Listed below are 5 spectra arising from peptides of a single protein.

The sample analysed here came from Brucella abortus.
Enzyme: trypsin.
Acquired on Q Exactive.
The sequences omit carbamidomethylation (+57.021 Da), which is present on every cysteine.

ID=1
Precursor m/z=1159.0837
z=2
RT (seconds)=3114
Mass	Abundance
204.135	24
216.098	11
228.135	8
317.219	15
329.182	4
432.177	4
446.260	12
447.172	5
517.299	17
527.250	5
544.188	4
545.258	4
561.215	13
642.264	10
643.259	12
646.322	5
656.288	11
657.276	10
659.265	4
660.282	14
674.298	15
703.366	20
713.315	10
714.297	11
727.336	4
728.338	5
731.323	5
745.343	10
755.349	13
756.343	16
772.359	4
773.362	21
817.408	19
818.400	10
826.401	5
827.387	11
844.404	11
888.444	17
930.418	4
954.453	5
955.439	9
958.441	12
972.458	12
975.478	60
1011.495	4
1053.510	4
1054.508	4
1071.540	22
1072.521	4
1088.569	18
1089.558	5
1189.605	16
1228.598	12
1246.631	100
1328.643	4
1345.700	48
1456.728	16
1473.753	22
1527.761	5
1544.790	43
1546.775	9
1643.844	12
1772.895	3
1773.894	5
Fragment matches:
* 204.135 = y2 +GK
* 317.219 = y3 +I
* 446.260 = y4 +E
* 517.299 = y5 +A
* 703.366 = y7 +GE
* 817.408 = y8 +N
* 888.444 = y9 +A
* 975.478 = y10 +S
* 1088.569 = y11 +I
* 1189.605 = y12 +T
* 1246.631 = y13 +G
* 1345.700 = y14 +V
* 1473.753 = y15 +Q
* 1544.790 = y16 +A
* 1643.844 = y17 +V
* 1772.895 = y18 +E
* 228.135 = b2 +IN
* 329.182 = b3 +T
* 545.258 = b5 +SE
* 674.298 = b6 +E
* 773.362 = b7 +V
* 844.404 = b8 +A
* 972.458 = b9 +Q
* 1071.540 = b10 +V
* 958.441 = y10-NH3
* 1456.728 = y15-NH3
* 1527.761 = y16-NH3
* 527.250 = b5-H2O
* 656.288 = b6-H2O
* 657.276 = b6-NH3
* 755.349 = b7-H2O
* 756.343 = b7-NH3
* 826.401 = b8-H2O
* 827.387 = b8-NH3
* 954.453 = b9-H2O
* 955.439 = b9-NH3
* 1053.510 = b10-H2O
* 1054.508 = b10-NH3
* 216.098 = internal NT
* 447.172 = internal TSEE
* 1773.894 = y18 isotope
Ranked matches:
#1 INTSEEVAQVGTISANGEAEIGK (99%)

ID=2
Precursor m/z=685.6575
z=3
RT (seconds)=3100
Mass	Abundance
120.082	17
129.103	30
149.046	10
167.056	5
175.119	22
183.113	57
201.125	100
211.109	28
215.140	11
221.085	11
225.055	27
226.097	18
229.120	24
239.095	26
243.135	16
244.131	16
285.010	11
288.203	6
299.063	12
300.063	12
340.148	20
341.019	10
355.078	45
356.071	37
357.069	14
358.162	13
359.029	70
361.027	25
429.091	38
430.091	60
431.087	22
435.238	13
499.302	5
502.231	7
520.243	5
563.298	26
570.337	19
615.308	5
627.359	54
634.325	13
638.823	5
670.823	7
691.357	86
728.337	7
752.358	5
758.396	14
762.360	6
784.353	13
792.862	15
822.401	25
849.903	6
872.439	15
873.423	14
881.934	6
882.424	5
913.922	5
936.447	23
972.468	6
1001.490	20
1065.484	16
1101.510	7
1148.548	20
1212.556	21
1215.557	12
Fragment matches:
* 175.119 = y1 +R
* 288.203 = y2 +L
* 435.238 = y3 +M[+15.9949]
* 563.298 = y4 +Q
* 634.325 = y5 +A
* 691.357 = y6 +G
* 822.401 = y7 +M
* 936.447 = y8 +N
* 1065.484 = y9 +E
* 1212.556 = y10 +F
* 670.823 = y11++ +K
* 728.337 = y12++ +D
* 792.862 = y13++ +E
* 913.922 = y15++ +EL
* 229.120 = b2 +EV
* 358.162 = b3 +E
* 499.302 = y4-CH4SO
* 570.337 = y5-CH4SO
* 627.359 = y6-CH4SO
* 758.396 = y7-CH4SO
* 872.439 = y8-CH4SO
* 1001.490 = y9-CH4SO
* 1148.548 = y10-CH4SO
* 638.823 = y11-CH4SO++
* 784.353 = y13-NH3++
* 211.109 = b2-H2O
* 340.148 = b3-H2O
* 972.468 = b8-H2O
* 1101.510 = b9-H2O
* 1215.557 = b10-H2O
* 201.125 = a2
* 520.243 = internal EDKF
* 120.082 = immonium F
Ranked matches:
#1 EVELEDKFENMGAQM[+15.9949]LR (99%)

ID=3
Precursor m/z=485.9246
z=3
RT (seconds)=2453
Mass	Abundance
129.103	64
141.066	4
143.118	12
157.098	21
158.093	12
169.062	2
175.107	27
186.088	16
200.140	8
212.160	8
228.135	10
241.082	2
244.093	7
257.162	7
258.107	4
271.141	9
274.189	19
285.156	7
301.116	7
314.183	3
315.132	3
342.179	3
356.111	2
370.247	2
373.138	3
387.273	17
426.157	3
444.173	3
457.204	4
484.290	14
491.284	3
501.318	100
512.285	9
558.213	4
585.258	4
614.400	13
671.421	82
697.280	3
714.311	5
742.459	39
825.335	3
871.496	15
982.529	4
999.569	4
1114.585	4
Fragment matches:
* 274.189 = y2 +VR
* 387.273 = y3 +I
* 501.318 = y4 +N
* 614.400 = y5 +I
* 671.421 = y6 +G
* 742.459 = y7 +A
* 871.496 = y8 +E
* 999.569 = y9 +Q
* 1114.585 = y10 +D
* 157.098 = b2 +GV
* 271.141 = b3 +N
* 342.179 = b4 +A
* 457.204 = b5 +D
* 585.258 = b6 +Q
* 714.311 = b7 +E
* 158.093 = y1-NH3
* 257.162 = y2-NH3
* 370.247 = y3-NH3
* 484.290 = y4-NH3
* 982.529 = y9-NH3
* 491.284 = y9-H2O++
* 697.280 = b7-NH3
* 825.335 = b9-NH3
* 129.103 = a2
* 314.183 = a4
* 186.088 = internal NA
* 200.140 = internal IN-CO
* 228.135 = internal IN
* 244.093 = internal DQ
* 258.107 = internal QE
* 285.156 = internal VNA
* 301.116 = internal NAD
* 315.132 = internal ADQ
* 373.138 = internal DQE
* 444.173 = internal ADQE
Ranked matches:
#1 GVNADQEAGINIVR (99%)

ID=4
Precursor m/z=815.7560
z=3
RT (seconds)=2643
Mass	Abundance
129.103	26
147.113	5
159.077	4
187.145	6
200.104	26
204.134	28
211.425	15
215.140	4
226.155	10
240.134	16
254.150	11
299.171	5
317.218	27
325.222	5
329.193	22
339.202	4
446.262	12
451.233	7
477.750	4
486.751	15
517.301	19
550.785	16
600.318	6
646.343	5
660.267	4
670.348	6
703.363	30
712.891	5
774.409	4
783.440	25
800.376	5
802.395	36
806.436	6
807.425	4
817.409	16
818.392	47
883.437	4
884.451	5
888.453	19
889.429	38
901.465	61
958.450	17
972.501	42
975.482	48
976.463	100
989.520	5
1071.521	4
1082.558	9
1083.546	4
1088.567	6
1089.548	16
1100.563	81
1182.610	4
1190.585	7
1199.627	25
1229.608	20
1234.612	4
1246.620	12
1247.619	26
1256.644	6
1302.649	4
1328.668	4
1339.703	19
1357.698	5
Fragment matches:
* 147.113 = y1 +K
* 204.134 = y2 +G
* 317.218 = y3 +I
* 446.262 = y4 +E
* 517.301 = y5 +A
* 646.343 = y6 +E
* 703.363 = y7 +G
* 817.409 = y8 +N
* 888.453 = y9 +A
* 975.482 = y10 +S
* 1088.567 = y11 +I
* 1246.620 = y13 +GT
* 802.395 = b7
* 901.465 = b8 +V
* 451.233 = b8++
* 972.501 = b9 +A
* 486.751 = b9++
* 1100.563 = b10 +Q
* 550.785 = b10++
* 1199.627 = b11 +V
* 600.318 = b11++
* 1256.644 = b12 +G
* 1357.698 = b13 +T
* 129.103 = y1-H2O
* 800.376 = y8-NH3
* 958.450 = y10-NH3
* 1071.521 = y11-NH3
* 1229.608 = y13-NH3
* 1328.668 = y14-NH3
* 339.202 = b3-NH3
* 477.750 = b9-H2O++
* 1082.558 = b10-H2O
* 1083.546 = b10-NH3
* 1182.610 = b11-NH3
* 1339.703 = b13-H2O
* 670.348 = b13-H2O++
* 159.077 = internal GT
* 187.145 = internal TI-CO
* 200.104 = internal AQ
* 215.140 = internal TI
* 299.171 = internal VAQ
Ranked matches:
#1 KINTSEEVAQVGTISANGEAEIGK (99%)

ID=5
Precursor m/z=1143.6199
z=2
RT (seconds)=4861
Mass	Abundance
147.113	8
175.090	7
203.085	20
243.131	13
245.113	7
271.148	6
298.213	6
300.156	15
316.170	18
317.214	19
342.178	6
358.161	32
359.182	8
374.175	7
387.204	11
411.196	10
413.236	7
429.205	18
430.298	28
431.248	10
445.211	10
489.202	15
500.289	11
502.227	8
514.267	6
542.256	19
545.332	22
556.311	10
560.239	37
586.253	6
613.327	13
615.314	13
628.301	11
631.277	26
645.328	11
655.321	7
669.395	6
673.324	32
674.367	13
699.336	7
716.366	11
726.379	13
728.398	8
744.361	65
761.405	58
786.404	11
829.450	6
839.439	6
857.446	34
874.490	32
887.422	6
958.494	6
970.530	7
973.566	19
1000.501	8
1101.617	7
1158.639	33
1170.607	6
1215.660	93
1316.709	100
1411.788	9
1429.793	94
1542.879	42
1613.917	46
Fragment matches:
* 147.113 = y1 +K
* 545.332 = y5
* 674.367 = y6 +E
* 761.405 = y7 +S
* 874.490 = y8 +I
* 973.566 = y9 +V
* 1101.617 = y10 +Q
* 1158.639 = y11 +G
* 1215.660 = y12 +G
* 1316.709 = y13 +T
* 1429.793 = y14 +L
* 1542.879 = y15 +I
* 1613.917 = y16 +A
* 203.085 = b2 +AM
* 316.170 = b3 +L
* 445.211 = b4 +E
* 560.239 = b5 +D
* 673.324 = b6 +I
* 744.361 = b7 +A
* 857.446 = b8 +I
* 970.530 = b9 +L
* 1411.788 = y14-H2O
* 839.439 = b8-H2O
* 175.090 = a2
* 645.328 = a6
* 716.366 = a7
* 829.450 = a8
* 298.213 = internal IAI
* 300.156 = internal DIA
* 342.178 = internal GGQV
* 358.161 = internal LED
* 374.175 = internal MLE
* 489.202 = internal MLED
Ranked matches:
#1 AMLEDIAILTGGQVISEDLGIK (99%)

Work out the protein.
Chaperonin GroEL (groEL, P0CB35).

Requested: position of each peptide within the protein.
EVELEDKFENMGAQMLR (59-75), KINTSEEVAQVGTISANGEAEIGK (137-160), INTSEEVAQVGTISANGEAEIGK (138-160), AMLEDIAILTGGQVISEDLGIK (287-308), GVNADQEAGINIVR (430-443).

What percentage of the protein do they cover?
Together they cover 77 out of 546 residues (14%).